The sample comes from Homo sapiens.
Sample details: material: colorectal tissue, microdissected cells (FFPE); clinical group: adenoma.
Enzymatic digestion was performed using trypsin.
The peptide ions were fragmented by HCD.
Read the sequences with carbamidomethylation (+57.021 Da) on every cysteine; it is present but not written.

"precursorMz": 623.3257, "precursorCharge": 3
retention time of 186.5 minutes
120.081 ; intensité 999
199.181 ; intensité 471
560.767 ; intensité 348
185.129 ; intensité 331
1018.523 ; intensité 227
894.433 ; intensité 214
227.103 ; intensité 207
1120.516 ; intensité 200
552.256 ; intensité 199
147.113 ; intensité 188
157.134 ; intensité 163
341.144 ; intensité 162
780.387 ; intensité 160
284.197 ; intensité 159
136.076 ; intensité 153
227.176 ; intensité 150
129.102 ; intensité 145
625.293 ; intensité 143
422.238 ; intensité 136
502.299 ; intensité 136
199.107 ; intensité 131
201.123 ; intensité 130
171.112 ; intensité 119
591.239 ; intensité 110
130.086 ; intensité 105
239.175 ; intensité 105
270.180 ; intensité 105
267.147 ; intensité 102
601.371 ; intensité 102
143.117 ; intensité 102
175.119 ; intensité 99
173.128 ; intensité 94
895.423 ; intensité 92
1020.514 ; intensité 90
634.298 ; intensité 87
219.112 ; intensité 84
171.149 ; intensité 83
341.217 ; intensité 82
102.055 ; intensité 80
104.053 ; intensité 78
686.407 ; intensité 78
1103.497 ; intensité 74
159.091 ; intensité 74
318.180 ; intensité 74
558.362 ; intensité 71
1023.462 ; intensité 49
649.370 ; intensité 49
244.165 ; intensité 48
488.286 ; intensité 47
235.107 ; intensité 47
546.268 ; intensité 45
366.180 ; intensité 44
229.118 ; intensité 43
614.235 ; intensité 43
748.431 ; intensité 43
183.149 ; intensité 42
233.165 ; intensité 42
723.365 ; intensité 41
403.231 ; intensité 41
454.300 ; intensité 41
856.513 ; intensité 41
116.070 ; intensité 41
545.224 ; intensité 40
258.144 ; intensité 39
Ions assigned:
147.113  y1
422.238  y3
723.365  y6
780.387  y7
894.433  y8
1023.462  y9
1120.516  y10
560.767  y10^2
634.298  y11^2
185.129  b2
284.197  b3
454.300  b5
601.371  b6
748.431  b7
129.102  y1-H2O
130.086  y1-NH3
258.144  y2-NH3
1103.497  y10-NH3
552.256  y10-NH3^2
625.293  y11-H2O^2
157.134  a2
143.117  internal-AV-CO
171.112  internal-AV
199.107  internal-PE-CO
219.112  internal-AF
227.103  internal-PE
270.180  internal-AVV
318.180  internal-VAF
341.144  internal-PEN
341.217  internal-AVVA
366.180  internal-AFF
102.055  E immonium
120.081  F immonium
Best hit: IAVVAFFPENGVSDFQK 99%
Modified residues: none
Molecular formula: C88H130N20O25
Calculated mass: 1866.9516 Da
Intensity explained: 64%
Protein: Threonine synthase-like 1 (THNSL1, Q8IYQ7)
Protein positions: 401-417
Neutral mass: 1866.955 Da
Order taken from the database: I1-A2, V4-A5, V12-D14, F15-Q16